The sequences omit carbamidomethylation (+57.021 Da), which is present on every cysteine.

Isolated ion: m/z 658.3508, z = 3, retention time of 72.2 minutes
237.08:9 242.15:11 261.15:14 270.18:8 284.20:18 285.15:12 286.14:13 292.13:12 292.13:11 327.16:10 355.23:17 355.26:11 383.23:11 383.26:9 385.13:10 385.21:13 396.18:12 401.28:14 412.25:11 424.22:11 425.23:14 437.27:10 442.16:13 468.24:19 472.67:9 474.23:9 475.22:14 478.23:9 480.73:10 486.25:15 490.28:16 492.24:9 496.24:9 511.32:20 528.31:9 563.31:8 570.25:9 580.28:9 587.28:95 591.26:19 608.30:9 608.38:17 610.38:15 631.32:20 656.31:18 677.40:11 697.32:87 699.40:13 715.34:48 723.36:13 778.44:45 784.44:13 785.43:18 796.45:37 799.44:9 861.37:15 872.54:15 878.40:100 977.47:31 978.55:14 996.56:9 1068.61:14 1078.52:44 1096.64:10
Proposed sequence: VGLLQPSTVTVYQYYNK
Confidence in the match: very high
Calculated mass: 1972.0306 Da
Share of listed intensity explained: 56%
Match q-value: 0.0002
Measured neutral mass: 1972.031 Da
Order not fixed by the main ion series: V1-L3, S7-T8, Y15-K17
Peak labels: y6 (878.40) | y4 (587.28) | y5 (715.34) | b8-H2O (778.44) | y8 (1078.52) | b8 (796.45) | y7 (977.47) | b5 (511.32) | int GLL (284.20) | b6 (608.38) | int LLQ (355.23) | y6-NH3 (861.37) | int PSTVT (486.25) | b10-H2O (978.55) | int PSTV (385.21) | int PST (286.14) | y12-NH3 2+ (723.36) | int YQ (292.13) | y3 (424.22) | int LQ (242.15) | b7-H2O (677.40) | int GLLQ (412.25) | y7-NH3 2+ (480.73) | y4-NH3 (570.25) | b10 (996.56) | b4 (383.26) | int TVYQ (492.24) | b3 (270.18)

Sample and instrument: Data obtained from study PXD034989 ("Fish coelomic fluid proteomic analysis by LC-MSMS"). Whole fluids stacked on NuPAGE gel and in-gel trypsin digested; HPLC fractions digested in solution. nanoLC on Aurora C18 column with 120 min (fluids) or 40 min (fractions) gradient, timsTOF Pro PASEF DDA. Protease: trypsin. Note that the instrument was timsTOF Pro.